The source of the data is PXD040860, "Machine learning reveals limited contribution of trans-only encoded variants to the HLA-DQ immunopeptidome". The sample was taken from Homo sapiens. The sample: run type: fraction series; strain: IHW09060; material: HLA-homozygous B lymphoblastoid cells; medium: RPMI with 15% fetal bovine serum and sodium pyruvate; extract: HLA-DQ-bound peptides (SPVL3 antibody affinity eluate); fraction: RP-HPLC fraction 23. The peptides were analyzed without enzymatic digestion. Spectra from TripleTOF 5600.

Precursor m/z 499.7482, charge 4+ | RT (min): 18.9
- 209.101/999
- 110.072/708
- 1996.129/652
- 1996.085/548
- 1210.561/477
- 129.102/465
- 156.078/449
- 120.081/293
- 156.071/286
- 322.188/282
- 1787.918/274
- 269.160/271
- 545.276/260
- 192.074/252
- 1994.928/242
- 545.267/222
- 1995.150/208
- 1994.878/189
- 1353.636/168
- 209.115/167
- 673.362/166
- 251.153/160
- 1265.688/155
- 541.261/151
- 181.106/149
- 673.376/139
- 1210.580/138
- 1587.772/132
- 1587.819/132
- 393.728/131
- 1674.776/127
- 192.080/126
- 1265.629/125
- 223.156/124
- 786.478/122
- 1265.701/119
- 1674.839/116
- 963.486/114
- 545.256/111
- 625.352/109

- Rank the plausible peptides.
  - AHLSSFSHVDEIKEFLH: 90%

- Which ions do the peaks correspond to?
  209.101	b2
110.072	imm. H
1210.561	b11
156.078	y1
120.081	imm. F
322.188	b3
1787.918	y15
269.160	y2
545.276	y4
1353.636	y11
673.362	y5
251.153	y2-H2O
541.261	b10(2+)
181.106	a2
1587.772	y13
393.728	y6(2+)
786.478	y6
1674.839	y14

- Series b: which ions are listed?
  b2, b3, b10 and b11.

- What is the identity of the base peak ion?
  Peak at m/z 209.101, assigned b2: the first 2 residues (AH), charge 1+.